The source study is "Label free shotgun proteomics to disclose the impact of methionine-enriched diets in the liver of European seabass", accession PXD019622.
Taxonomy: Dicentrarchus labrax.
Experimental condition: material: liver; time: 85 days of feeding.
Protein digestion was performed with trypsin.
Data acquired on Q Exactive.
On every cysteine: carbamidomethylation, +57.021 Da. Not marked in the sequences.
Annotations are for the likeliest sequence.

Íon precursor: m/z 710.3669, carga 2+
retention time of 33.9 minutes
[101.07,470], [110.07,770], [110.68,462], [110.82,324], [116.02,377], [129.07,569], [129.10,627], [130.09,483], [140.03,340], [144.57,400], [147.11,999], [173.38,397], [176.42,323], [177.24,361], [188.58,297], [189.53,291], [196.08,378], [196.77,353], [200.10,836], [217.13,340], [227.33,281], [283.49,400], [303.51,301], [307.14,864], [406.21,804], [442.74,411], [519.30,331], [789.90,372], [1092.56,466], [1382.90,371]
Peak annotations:
a2: 101.07
b2: 129.07
y1-H2O: 129.10
y1-NH3: 130.09
y1: 147.11
b3: 200.10
y2: 307.14
y3: 406.21
y4: 519.30
y10: 1092.56
First choice: AGAQSTTNAVLVCK
Match probability: 0.99
PTMs: only the fixed ones | Precursor mass error: +0.3 ppm | Bonds covered: 7 of 13 | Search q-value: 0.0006 | Precursor neutral mass: 1418.719 Da | Stretches of unproven order: A1-G2, S5-V10